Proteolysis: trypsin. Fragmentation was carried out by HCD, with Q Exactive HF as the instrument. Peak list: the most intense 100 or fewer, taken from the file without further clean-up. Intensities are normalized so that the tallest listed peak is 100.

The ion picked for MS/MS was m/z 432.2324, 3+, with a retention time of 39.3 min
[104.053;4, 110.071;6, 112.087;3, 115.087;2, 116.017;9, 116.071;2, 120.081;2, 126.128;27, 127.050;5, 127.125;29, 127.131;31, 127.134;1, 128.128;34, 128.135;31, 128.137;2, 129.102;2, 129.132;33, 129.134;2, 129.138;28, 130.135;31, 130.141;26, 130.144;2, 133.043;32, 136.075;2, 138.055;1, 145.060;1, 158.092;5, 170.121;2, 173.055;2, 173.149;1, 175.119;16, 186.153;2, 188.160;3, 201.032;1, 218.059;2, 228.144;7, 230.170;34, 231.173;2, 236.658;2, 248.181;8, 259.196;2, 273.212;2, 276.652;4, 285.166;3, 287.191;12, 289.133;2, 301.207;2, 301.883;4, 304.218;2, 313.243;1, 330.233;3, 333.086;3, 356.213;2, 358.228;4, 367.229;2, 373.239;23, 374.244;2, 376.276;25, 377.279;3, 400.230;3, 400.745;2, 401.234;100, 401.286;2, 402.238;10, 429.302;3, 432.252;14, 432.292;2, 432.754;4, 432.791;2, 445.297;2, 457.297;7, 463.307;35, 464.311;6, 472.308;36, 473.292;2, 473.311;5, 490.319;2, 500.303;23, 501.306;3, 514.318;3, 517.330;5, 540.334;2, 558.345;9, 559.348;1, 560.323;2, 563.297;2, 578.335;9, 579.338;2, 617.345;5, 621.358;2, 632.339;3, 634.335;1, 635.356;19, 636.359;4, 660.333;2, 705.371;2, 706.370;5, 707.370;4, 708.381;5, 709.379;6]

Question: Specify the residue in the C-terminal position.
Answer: Lysine, K.

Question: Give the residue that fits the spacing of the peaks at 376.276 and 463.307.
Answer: A residue mass of 87.032, that of serine (S), matches the observed gap of 87.031.

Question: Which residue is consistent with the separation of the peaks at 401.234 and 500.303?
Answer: Gap: 99.069 | Match: valine (V) | Residue mass: 99.068

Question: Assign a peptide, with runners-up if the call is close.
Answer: (tmt)-GNVC(cam)GDSK(tmt)
Reliability: 99%

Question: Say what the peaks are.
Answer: tag reporter (126.128) | tag reporter (127.125) | tag reporter (127.131) | tag reporter (127.134) | tag reporter (128.128) | tag reporter (128.135) | tag reporter (128.137) | tag reporter (129.132) | tag reporter (129.134) | tag reporter (129.138) | tag reporter (130.135) | tag reporter (130.141) | tag reporter (130.144) | imm(C(cam)) (133.043) | internal GD-CO (145.060) | internal GD (173.055) | internal C(cam)G (218.059) | tag ion (230.170) | tag ion 13C (231.173) | a1 (259.196) | b1 (287.191) | internal C(cam)GD (333.086) | a2 (373.239) | a2 13C (374.244) | y1 (376.276) | y1 13C (377.279) | b2 (401.234) | b2 13C (402.238) | y2-H2O (445.297) | y2 (463.307) | y2 13C (464.311) | a3 (472.308) | a3 13C (473.311) | b3 (500.303) | b3 13C (501.306) | y3-H2O (560.323) | y3 (578.335) | y3 13C (579.338) | y4-H2O (617.345) | a4 (632.339) | y4 (635.356) | y4 13C (636.359) | b4 (660.333)

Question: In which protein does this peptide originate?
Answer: Elongation factor 1-alpha 2 (Eef1a2, P62631), residues 323 to 330.

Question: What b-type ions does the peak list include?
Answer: b1, b2, b3 and b4.